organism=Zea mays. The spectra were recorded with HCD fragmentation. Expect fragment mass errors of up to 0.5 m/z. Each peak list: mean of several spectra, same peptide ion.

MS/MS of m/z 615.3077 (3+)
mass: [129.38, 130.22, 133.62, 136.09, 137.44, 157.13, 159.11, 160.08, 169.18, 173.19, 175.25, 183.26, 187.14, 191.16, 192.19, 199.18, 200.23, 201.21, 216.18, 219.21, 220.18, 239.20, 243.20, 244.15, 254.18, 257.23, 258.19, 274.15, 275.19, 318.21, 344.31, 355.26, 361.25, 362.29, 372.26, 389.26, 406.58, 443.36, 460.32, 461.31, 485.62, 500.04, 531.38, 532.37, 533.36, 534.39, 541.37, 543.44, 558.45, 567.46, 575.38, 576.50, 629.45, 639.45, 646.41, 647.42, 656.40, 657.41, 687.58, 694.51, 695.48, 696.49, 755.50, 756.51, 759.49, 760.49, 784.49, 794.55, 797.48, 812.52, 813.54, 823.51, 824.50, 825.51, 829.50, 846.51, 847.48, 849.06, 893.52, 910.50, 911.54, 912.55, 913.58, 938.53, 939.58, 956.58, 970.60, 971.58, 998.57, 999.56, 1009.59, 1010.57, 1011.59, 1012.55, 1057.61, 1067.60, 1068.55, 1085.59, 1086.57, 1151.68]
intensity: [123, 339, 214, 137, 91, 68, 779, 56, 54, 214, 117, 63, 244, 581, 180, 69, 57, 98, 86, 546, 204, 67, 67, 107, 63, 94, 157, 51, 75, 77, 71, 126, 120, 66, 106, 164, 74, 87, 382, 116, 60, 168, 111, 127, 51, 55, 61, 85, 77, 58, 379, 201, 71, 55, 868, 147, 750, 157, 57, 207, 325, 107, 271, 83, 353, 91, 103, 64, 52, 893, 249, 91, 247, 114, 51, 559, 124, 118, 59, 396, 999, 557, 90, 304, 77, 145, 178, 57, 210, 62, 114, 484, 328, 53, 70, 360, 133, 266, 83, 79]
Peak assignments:
159.11  W immonium
254.18  b2
257.23  y2-18
258.19  y2-17
275.19  y2
355.26  b3
372.26  y3-17
389.26  y3
460.32  y4
461.31  y4 isotope
500.04  b8^2
534.39  b9-18^2
541.37  b4
543.44  b9^2
575.38  y5
629.45  y6-17
639.45  b5-17
646.41  y6
647.42  y6 isotope
656.40  b5
657.41  b5 isotope
755.50  b6
756.51  b6 isotope
759.49  y7
760.49  y7 isotope
784.49  a7
794.55  b7-18
812.52  b7
813.54  b7 isotope
829.50  y8-17
846.51  y8
847.48  y8 isotope
998.57  b8
999.56  b8 isotope
1067.60  b9-18
1068.55  b9-18 isotope
1085.59  b9
1086.57  b9 isotope
Interpretation: RPTWDVGWSLADANQK (0.99)
PTMs: none
Chemical formula: C82H122N24O25